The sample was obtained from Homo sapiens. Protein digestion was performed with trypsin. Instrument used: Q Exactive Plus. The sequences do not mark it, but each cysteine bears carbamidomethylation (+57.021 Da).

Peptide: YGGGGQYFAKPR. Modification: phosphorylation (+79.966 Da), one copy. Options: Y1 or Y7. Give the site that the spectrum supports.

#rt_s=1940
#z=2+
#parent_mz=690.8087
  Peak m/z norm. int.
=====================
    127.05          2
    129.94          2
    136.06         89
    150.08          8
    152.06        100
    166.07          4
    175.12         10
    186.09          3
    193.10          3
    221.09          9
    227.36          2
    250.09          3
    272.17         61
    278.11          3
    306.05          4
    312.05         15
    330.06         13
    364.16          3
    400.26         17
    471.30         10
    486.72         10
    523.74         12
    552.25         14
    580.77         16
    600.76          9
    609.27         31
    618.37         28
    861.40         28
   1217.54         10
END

The site turns out to be Y7: YGGGGQY[+79.9663]FAKPR. Evidence: y10²⁺ at 580.77, y11²⁺ at 609.27 and y6 at 861.40. Fits Y7. Does not fit Y1.

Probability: 0.99
Peak assignments: y1 = 175.12; int GQ = 186.09; a2 = 193.10; b2 = 221.09; y2 = 272.17; b3 = 278.11; y3 = 400.26; y4 = 471.30; y7-NH3²⁺ = 486.72; y8²⁺ = 523.74; y9²⁺ = 552.25; y10²⁺ = 580.77; y11-NH3²⁺ = 600.76; y11²⁺ = 609.27; y5 = 618.37; y6 = 861.40; y11 = 1217.54